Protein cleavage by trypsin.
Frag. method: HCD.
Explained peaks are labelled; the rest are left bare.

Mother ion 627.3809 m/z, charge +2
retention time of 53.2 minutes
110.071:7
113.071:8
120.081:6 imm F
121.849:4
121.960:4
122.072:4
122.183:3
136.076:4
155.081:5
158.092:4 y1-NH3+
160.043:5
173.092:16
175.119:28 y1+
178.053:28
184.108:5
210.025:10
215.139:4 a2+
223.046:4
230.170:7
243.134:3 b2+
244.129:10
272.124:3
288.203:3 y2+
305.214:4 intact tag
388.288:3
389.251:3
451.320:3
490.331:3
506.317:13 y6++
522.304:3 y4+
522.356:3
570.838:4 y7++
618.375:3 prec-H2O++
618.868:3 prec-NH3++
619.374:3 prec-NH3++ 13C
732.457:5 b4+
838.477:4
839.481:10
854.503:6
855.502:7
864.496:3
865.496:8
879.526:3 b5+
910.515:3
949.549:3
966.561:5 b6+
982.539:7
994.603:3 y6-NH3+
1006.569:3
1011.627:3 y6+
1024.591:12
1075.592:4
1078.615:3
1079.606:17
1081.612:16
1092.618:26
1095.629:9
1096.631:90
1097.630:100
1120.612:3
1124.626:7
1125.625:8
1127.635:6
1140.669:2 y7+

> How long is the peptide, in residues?
It has 8 residues.

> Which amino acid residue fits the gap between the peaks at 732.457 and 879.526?
That is a gap of 147.069, so it matches phenylalanine (F) (residue mass 147.068).

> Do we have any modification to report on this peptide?
Yes. On the peptide: a TMTpro tag on K4.

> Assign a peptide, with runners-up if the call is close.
{"IEGK[TMTpro]FSLR": 0.99}

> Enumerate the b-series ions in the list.
b2, b4, b5 and b6.

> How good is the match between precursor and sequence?
+0.7 ppm, based on a calculated m/z of 627.3805.

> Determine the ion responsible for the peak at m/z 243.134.
For m/z 243.134, the assignment is b2+: the first 2 residues (IE), charge 1+.